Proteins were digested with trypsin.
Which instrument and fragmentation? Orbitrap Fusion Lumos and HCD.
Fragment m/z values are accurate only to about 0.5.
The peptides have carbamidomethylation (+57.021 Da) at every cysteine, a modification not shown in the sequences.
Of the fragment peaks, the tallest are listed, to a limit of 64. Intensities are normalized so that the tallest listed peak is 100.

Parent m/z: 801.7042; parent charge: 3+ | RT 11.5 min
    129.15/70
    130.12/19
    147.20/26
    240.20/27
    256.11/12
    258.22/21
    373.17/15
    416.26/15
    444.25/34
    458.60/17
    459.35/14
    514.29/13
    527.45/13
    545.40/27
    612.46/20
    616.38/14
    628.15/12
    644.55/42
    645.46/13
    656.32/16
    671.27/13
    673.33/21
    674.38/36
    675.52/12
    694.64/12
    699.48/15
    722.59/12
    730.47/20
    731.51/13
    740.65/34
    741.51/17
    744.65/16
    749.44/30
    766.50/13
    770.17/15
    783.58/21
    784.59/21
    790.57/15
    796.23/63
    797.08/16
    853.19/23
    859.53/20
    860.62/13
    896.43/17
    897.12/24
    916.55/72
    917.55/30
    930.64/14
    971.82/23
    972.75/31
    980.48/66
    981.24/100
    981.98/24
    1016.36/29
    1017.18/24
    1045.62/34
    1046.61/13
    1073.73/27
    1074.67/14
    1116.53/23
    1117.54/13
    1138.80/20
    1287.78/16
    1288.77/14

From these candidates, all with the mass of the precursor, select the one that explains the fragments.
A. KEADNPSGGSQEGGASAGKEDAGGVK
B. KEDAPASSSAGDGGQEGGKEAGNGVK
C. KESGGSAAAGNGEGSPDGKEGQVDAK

Best fit: B

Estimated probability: 99%
Assignments: 147.20 is y1 | 545.40 is y6 | 674.38 is y7 | 859.53 is y9 | 916.55 is y10 | 1045.62 is y11 | 1287.78 is y14 | 644.55 is y14 2+ | 730.47 is y16 2+ | 853.19 is y19 2+ | 896.43 is y20 2+ | 980.48 is y22 2+ | 1016.36 is y23 2+ | 1073.73 is y24 2+ | 258.22 is b2 | 373.17 is b3 | 444.25 is b4 | 612.46 is b6 | 699.48 is b7 | 1116.53 is b12 | 744.65 is b16 2+ | 129.15 is y1-H2O | 240.20 is b2-H2O | 416.26 is a4 | 675.52 is y7 isotope | 860.62 is y9 isotope | 917.55 is y10 isotope | 1046.61 is y11 isotope | 1117.54 is b12 isotope | 1288.77 is y14 isotope